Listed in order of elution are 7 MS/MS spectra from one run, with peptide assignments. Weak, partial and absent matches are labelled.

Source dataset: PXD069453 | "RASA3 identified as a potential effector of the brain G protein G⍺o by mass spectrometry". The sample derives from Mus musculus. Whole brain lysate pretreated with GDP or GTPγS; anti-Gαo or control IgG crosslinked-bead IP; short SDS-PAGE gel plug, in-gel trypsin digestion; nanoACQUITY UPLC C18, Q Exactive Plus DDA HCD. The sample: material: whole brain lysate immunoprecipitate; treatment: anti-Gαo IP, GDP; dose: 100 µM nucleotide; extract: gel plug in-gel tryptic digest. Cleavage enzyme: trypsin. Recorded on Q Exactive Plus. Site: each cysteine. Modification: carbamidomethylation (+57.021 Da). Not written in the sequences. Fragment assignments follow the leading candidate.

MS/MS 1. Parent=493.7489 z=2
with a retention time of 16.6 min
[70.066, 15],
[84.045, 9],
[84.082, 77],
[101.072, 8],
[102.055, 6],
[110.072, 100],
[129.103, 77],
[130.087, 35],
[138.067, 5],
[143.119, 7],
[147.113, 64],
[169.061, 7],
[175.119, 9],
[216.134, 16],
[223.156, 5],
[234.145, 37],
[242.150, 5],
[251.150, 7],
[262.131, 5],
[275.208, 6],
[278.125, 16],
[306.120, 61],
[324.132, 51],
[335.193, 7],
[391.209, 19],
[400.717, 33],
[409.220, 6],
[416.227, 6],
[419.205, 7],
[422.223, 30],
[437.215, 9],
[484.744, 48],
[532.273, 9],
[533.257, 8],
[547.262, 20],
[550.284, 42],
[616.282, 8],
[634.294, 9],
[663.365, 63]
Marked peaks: E-H2O immonium (84.045) | K-NH3 immonium (84.082) | Q immonium (101.072) | a1 (102.055) | H immonium (110.072) | y1-H2O (129.103) | y1-NH3 (130.087) | y1 (147.113) | b2-H2O (169.061) | y2-H2O (216.134) | internal HL-CO (223.156) | y2 (234.145) | internal LQ (242.150) | internal HL (251.150) | b3-H2O (306.120) | b3 (324.132) | y3 (335.193) | y7 2+ (400.717) | a4 (409.220) | b4-H2O (419.205) | y4 (422.223) | b4 (437.215) | parent-H2O 2+ (484.744) | y5-H2O (532.273) | y5-NH3 (533.257) | b5-H2O (547.262) | y5 (550.284) | b6-H2O (634.294) | y6 (663.365)
Matches:
1. EGHLQSTSK - 99%

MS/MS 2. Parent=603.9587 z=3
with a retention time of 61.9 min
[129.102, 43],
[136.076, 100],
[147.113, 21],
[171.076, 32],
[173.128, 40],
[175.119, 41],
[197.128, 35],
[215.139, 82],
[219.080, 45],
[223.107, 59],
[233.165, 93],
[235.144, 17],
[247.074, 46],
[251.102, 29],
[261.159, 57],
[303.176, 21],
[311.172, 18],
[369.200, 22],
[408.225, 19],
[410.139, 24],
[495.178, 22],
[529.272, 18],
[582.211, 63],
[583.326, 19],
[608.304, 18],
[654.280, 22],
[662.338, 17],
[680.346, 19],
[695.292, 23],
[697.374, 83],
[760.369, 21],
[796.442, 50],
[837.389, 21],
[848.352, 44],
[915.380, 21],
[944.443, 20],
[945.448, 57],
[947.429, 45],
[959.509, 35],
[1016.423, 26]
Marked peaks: Y immonium (136.076) | y1 (175.119) | a2 (223.107) | b2 (251.102) | y3 (303.176) | y12 2+ (608.304)
Matches:
1. SYVSSAPAGLSKDEDAGR - 60%

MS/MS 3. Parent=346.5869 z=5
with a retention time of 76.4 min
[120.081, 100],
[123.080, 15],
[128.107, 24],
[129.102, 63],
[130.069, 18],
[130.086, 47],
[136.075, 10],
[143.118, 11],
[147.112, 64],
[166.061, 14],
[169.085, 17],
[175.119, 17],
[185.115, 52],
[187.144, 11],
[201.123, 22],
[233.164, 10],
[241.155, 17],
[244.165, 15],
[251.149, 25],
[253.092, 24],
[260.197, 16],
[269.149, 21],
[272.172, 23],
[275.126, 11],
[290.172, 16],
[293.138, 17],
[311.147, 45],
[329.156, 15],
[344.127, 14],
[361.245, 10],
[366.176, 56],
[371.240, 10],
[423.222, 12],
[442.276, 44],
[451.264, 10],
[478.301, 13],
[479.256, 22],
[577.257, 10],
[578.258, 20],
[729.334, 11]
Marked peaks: F immonium (120.081) | y1-H2O (129.102) | y1-NH3 (130.086) | y1 (147.112) | y2 (260.197) | y3 (361.245) | internal IHD (366.176) | a4 (451.264) | b4 (479.256)
Matches:
1. LIHDLPEHHFETLK - 90%

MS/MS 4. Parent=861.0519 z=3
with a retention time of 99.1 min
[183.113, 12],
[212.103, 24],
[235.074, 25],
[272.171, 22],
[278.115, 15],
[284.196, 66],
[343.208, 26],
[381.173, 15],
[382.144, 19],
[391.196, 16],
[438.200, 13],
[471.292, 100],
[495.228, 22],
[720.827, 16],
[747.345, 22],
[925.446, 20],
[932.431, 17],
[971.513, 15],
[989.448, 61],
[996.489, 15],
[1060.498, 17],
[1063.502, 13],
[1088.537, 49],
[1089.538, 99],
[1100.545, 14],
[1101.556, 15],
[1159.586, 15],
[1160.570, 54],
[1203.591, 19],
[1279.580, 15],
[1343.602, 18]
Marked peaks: b2 (235.074) | y2 (272.171) | y3 (343.208) | b3 (382.144) | y9 2+ (438.200) | b4 (495.228) | y16 2+ (720.827) | y7 (747.345) | y11-CH4SO (925.446) | y10 (932.431) | y11 (989.448) | y12-CH4SO (996.489) | y12 (1060.498) | y15 (1343.602)
Matches:
1. SM(+15.99)FLQMGTTAGPPGEAGGGAGM(+15.99)AEAPR - 90%

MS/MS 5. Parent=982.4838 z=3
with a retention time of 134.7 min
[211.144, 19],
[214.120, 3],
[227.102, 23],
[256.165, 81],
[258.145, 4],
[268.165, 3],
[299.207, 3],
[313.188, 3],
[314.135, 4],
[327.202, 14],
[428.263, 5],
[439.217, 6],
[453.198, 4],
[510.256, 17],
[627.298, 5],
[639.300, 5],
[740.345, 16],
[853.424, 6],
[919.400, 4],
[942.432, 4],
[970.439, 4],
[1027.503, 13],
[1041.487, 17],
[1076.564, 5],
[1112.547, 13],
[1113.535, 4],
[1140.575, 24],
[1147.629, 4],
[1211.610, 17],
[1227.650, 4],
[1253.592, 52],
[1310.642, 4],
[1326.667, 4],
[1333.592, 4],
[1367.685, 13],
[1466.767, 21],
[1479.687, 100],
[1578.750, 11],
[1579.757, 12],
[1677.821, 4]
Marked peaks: internal PE (227.102) | b3 (256.165) | y2-H2O (258.145) | a4 (299.207) | internal ALAG (313.188) | internal PES (314.135) | b4 (327.202) | y3 (439.217) | internal PEPE (453.198) | y4 (510.256) | y11 2+ (627.298) | y5 (639.300) | y6 (740.345) | y7 (853.424) | y9 (1027.503) | y11 (1253.592) | b14 (1367.685) | b15 (1466.767) | y13 (1479.687) | y14 (1578.750) | y14 iso1 (1579.757) | y15 (1677.821)
Matches:
1. AALAGGTTM(+15.99)IIDHVVPEPESSLTEAYEK - 90%

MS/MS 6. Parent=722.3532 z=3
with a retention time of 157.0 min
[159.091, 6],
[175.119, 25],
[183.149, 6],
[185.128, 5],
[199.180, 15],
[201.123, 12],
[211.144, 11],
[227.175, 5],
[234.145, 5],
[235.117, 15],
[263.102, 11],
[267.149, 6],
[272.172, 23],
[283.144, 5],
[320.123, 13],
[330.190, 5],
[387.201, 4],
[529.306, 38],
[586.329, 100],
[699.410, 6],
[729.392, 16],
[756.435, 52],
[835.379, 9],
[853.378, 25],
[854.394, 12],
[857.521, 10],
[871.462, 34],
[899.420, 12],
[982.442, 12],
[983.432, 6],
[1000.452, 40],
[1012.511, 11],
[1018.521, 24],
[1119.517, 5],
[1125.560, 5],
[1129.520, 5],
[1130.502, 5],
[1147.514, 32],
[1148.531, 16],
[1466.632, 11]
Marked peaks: y1 (175.119) | internal PI-CO (183.149) | internal PI (211.144) | b2 (235.117) | internal DF (263.102) | internal FDG (320.123) | b3-H2O (330.190) | y5 (529.306) | y6 (586.329) | y7 (699.410) | y8 (756.435) | b7-H2O (835.379) | b7 (853.378) | y9 (871.462) | b8-H2O (982.442) | b8-NH3 (983.432) | b8 (1000.452) | y10 (1018.521) | a9 (1119.517) | b9-H2O (1129.520) | b9-NH3 (1130.502) | b9 (1147.514) | b12 (1466.632)
Matches:
1. HPIFNEDFFFDGLGPASVR - 99%

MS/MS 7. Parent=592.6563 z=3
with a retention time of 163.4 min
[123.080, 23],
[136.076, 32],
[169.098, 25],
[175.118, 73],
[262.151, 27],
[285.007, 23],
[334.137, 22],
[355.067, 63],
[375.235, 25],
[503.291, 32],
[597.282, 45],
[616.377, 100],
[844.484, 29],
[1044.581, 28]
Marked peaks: Y immonium (136.076) | internal PA (169.098) | y1 (175.118) | y2 (262.151) | b3-H2O (334.137) | y3 (375.235) | y4 (503.291) | y5 (616.377) | y7 (844.484)
Matches:
1. YTSVPALAEDILQLSR - 90%